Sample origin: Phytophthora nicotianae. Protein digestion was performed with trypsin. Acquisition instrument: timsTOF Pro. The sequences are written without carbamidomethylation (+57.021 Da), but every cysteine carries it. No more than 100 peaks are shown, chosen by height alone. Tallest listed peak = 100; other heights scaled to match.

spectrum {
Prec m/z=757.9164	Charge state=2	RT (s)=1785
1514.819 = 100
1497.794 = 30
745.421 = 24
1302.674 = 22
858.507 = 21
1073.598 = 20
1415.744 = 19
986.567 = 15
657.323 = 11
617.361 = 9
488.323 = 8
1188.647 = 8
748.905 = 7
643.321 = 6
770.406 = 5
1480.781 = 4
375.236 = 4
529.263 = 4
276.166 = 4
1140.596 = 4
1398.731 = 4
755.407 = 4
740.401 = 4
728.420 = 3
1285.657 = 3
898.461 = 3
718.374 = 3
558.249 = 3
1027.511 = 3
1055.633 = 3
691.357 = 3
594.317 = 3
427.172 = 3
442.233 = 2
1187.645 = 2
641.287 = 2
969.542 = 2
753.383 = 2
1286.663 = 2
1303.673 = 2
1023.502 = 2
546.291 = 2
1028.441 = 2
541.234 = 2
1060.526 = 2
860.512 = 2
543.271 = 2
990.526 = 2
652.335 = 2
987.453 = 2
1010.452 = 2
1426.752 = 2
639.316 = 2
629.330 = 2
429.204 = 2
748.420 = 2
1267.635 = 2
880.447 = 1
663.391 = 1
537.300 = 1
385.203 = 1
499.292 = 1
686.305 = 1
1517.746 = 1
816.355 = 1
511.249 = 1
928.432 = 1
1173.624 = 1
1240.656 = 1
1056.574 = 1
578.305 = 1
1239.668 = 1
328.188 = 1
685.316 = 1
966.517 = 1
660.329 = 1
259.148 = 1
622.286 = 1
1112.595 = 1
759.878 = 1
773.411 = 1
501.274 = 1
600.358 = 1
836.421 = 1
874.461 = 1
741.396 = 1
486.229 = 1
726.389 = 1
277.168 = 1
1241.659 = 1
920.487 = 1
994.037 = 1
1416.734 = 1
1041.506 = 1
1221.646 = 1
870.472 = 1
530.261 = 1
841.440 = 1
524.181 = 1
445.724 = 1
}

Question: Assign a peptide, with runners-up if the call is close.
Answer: VLDNSQLQELVTR [almost certain, 99%]

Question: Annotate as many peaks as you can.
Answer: precursor at 1514.819 | y(6) at 745.421 | y(11) at 1302.674 | y(7) at 858.507 | y(9) at 1073.598 | y(12) at 1415.744 | y(8) at 986.567 | b(6) at 657.323 | y(5) at 617.361 | y(4) at 488.323 | precursor-H2O(2+) at 748.905 | y(11)-NH3(2+) at 643.321 | b(7) at 770.406 | y(3) at 375.236 | b(5) at 529.263 | y(2) at 276.166 | b(10) at 1140.596 | y(12)-NH3 at 1398.731 | y(11)-NH3 at 1285.657 | b(8) at 898.461 | b(9) at 1027.511 | y(10)(2+) at 594.317 | b(4) at 442.233 | y(10) at 1187.645 | y(8)-NH3 at 969.542 | b(7)-NH3 at 753.383 | y(11)-NH3 iso1 at 1286.663 | y(11) iso1 at 1303.673 | b(6)-H2O at 639.316 | a(6) at 629.330 | b(8)-H2O at 880.447 | y(9)(2+) at 537.300 | b(5)-H2O at 511.249 | y(9)-NH3 at 1056.574 | b(11) at 1239.668 | b(3) at 328.188 | a(10) at 1112.595 | y(2) iso1 at 277.168 | b(11)-H2O at 1221.646 | a(8) at 870.472

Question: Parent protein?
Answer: PCI domain-containing protein (L915_17579, W2G0Z6), residues 347 to 359 (other genes whose proteins hold it: 2).

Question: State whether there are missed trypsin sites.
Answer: None were missed.

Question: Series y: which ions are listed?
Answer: y2, y3, y4, y5, y6, y7, y8, y9, y10, y11 and y12.